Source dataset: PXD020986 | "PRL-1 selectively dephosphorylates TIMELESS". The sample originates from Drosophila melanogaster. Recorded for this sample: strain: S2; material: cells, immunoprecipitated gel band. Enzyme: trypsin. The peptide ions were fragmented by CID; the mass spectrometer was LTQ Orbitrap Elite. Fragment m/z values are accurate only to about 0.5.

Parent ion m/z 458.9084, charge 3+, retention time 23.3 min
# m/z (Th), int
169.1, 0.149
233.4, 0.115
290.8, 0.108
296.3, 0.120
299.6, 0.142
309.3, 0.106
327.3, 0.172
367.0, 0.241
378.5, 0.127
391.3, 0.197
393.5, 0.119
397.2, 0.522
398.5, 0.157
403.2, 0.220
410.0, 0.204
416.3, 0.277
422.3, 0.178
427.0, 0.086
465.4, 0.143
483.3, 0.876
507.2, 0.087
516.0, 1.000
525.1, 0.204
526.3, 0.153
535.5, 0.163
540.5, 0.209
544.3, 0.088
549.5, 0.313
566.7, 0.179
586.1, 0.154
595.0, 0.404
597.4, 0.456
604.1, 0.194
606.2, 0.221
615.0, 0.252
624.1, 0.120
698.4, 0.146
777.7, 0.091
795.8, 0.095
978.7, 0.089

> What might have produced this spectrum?
[Gln->pyro-Glu]-QGGTRPPTAEHLK
Reliability: 0.99

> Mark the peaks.
397.2 (y3 +HLK) | 526.3 (y4 +E) | 597.4 (y5 +A) | 698.4 (y6 +T) | 525.1 (y9++ +RPP) | 604.1 (y11++ +GT) | 403.2 (y11+++) | 169.1 (b2 +[Gln->pyro-Glu]-QG) | 327.3 (b4 +GT) | 483.3 (b5 +R) | 290.8 (b6++ +P) | 615.0 (b12++) | 516.0 (y9-H2O++) | 595.0 (y11-H2O++) | 549.5 (b11-H2O++)